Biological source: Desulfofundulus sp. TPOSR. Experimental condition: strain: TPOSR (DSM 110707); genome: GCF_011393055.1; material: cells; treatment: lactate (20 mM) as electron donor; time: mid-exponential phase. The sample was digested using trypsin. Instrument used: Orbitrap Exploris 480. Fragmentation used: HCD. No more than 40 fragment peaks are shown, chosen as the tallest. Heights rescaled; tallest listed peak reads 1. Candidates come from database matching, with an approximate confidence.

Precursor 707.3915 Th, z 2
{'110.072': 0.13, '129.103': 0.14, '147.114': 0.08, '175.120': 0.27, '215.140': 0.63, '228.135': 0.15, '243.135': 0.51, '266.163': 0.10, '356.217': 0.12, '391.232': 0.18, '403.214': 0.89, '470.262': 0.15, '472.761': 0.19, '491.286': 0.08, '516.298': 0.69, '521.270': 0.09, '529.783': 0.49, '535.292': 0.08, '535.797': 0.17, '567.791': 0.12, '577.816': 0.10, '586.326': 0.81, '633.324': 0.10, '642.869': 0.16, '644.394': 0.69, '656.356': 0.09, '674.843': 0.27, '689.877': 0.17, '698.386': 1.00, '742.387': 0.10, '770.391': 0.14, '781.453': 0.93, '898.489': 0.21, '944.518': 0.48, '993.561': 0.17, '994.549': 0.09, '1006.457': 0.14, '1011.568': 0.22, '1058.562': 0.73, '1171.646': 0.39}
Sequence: EIINYHKLPMR
Probability: 0.99
Modifications: none | Calculated mass: 1412.7598 Da | Error: +6.1 ppm | Intensity explained: 89% | Backbone bonds with an ion: 9 of 10 | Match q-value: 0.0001 | Source protein: Fe-S oxidoreductase (SAMN02745219_00785, A0A1M6CWW4) | Location: 439-449 | Order not shown by the fragments: P9-M10
Ions assigned:
* 110.072 = immonium H
* 175.120 = y1
* 215.140 = a2
* 228.135 = internal-IN
* 243.135 = b2
* 266.163 = internal-HK
* 356.217 = b3
* 391.232 = y6 2+
* 403.214 = y3
* 470.262 = b4
* 472.761 = y7 2+
* 516.298 = y4
* 521.270 = y8-NH3 2+
* 529.783 = y8 2+
* 577.816 = y9-NH3 2+
* 586.326 = y9 2+
* 633.324 = b5
* 642.869 = y10 2+
* 644.394 = y5
* 698.386 = precursor-H2O 2+
* 742.387 = a6
* 770.391 = b6
* 781.453 = y6
* 898.489 = b7
* 944.518 = y7
* 993.561 = b8-H2O
* 994.549 = b8-NH3
* 1011.568 = b8
* 1058.562 = y8
* 1171.646 = y9